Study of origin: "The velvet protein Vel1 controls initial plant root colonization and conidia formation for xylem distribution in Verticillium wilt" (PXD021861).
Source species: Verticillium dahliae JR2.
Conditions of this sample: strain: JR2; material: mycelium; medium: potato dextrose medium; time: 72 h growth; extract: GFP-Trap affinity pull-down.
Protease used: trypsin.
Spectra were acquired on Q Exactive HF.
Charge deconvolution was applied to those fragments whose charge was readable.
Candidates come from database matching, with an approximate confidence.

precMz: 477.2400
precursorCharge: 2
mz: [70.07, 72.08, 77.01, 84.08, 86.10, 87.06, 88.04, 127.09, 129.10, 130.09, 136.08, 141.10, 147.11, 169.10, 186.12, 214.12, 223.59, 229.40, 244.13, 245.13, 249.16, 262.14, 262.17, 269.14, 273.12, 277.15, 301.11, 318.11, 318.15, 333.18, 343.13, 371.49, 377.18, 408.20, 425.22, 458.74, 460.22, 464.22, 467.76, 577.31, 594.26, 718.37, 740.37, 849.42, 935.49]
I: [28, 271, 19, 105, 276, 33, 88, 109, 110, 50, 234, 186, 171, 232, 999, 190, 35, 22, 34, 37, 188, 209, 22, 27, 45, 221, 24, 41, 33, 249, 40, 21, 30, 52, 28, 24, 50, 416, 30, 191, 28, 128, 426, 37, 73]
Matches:
- NVYIMADK (confidence 99%)
Modified residues: none; Molecular formula: C42H68N10O13S; Explained intensity: 79%; Cleavages seen: 6 of 7; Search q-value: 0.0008; Source protein: Green fluorescent protein (GFP, P42212); Residues: 149-156; Termini: one end was not made by the enzyme; Stretches of unproven order: N1-V2
Ion assignments: 147.11 (y1 +K) | 262.14 (y2 +D) | 333.18 (y3 +A) | 464.22 (y4 +M) | 577.31 (y5 +I) | 740.37 (y6 +Y) | 214.12 (b2 +NV) | 377.18 (b3 +Y) | 129.10 (y1-H2O) | 130.09 (y1-NH3) | 244.13 (y2-H2O) | 87.06 (a1) | 186.12 (a2) | 245.13 (internal IM) | 249.16 (internal YI-CO) | 277.15 (internal YI) | 318.11 (internal MAD) | 408.20 (internal YIM) | 72.08 (immonium V) | 84.08 (immonium K-NH3) | 86.10 (immonium L/I) | 88.04 (immonium D) | 136.08 (immonium Y)